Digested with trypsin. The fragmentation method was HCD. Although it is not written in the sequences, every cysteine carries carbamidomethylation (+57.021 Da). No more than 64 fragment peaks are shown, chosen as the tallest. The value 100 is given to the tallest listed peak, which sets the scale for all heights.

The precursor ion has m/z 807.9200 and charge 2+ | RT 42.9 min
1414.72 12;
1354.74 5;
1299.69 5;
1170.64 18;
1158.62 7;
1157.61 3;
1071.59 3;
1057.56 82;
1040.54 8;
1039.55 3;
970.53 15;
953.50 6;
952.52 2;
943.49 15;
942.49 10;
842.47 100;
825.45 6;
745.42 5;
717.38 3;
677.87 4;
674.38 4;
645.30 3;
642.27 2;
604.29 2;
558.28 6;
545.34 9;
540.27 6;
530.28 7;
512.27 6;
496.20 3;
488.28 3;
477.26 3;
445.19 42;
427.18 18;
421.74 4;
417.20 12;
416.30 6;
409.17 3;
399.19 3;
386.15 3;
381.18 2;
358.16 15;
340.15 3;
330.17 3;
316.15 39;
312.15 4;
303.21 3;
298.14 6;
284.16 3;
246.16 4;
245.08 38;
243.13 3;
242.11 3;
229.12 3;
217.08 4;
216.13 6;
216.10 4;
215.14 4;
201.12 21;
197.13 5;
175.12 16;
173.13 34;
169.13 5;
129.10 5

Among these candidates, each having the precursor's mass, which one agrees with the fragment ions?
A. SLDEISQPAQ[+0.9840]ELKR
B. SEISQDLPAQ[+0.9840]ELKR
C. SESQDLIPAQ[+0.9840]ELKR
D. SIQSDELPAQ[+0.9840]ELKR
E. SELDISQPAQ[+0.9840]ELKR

Answer: A, SLDEISQPAQ[+0.9840]ELKR. Per candidate, the matched b and y ions number 18 for A, 11 for B, 9 for C, 10 for D and 16 for E.

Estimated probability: 0.99
Fragment annotation:
175.12,y1+ +R
303.21,y2+ +K
416.30,y3+ +L
545.34,y4+ +E
674.38,y5+ +Q[+0.9840]
745.42,y6+ +A
842.47,y7+ +P
421.74,y7++
970.53,y8+ +Q
1057.56,y9+ +S
1170.64,y10+ +I
1299.69,y11+ +E
1414.72,y12+ +D
201.12,b2+ +SL
316.15,b3+ +D
445.19,b4+ +E
558.28,b5+ +I
645.30,b6+ +S
825.45,y7-NH3+
952.52,y8-H2O+
953.50,y8-NH3+
1039.55,y9-H2O+
1040.54,y9-NH3+
298.14,b3-H2O+
427.18,b4-H2O+
540.27,b5-H2O+
173.13,a2+
417.20,a4+
530.28,a5+
215.14,internal EI-CO
216.10,internal SQ
217.08,internal DE-CO
229.12,internal LD
243.13,internal EI
245.08,internal DE
312.15,internal EIS-H2O
330.17,internal EIS
340.15,internal LDE-H2O
358.16,internal LDE